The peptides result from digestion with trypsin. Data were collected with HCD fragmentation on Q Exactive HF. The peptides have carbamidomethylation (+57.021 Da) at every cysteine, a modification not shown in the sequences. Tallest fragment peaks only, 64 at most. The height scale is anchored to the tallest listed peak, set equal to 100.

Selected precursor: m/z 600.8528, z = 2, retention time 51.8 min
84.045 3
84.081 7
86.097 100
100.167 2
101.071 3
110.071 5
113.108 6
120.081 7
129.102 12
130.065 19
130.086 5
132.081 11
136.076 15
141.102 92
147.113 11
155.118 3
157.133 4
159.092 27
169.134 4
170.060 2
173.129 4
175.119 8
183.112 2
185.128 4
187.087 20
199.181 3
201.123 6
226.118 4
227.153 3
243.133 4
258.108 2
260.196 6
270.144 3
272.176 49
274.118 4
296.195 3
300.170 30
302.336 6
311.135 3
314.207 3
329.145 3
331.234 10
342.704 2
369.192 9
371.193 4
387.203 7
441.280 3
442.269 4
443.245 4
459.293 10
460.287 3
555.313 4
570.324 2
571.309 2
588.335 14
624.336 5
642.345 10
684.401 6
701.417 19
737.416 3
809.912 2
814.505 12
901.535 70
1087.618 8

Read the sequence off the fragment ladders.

The uncharged mass of the precursor at m/z 600.8528 (2+) is 1199.691 Da.

y series, reading in from the C-terminus, initial value water plus a proton (19.018):
y1 147.113: +128.095 = K
y2 260.196: +113.083 = L/I
y3 331.234: +71.038 = A
y4 459.293: +128.059 = Q
y5 588.335: +129.042 = E
y6 701.417: +113.082 = L/I
y7 814.505: +113.088 = L/I
y8 901.535: +87.030 = S
y9 1087.618: +186.083 = W
Remainder from the last y ion to MH+: 113.08 = L/I

b ladder (N-terminus first), start = proton (1.007):
b2 300.170: +299.163 = possibly L/I + W
b3 387.203: +87.033 = S

So the match is IWSLLEQALK, and its mass works out to 1199.691 Da. The ladders do not distinguish L from I.

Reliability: 99%
Explained peaks:
86.097,immonium L/I
901.535,y8
272.176,a2
300.170,b2
159.092,immonium W
701.417,y6
588.335,y5
814.505,y7
129.102,y1-18
147.113,y1
459.293,y4
331.234,y3
369.192,b3-18
1087.618,y9
84.081,immonium K-17
387.203,b3
201.123,int SL
260.196,y2
130.086,y1-17
274.118,int WS
173.129,int SL-28
243.133,int LE
371.193,int LEQ
185.128,int AL
442.269,y4-17
157.133,int AL-28
314.207,y3-17
329.145,int EQA
101.071,immonium Q
311.135,int EQA-18
84.045,immonium E-18
441.280,y4-18
570.324,y5-18
342.704,y6-17^2
571.309,y5-17
183.112,int SL-18
258.108,int EQ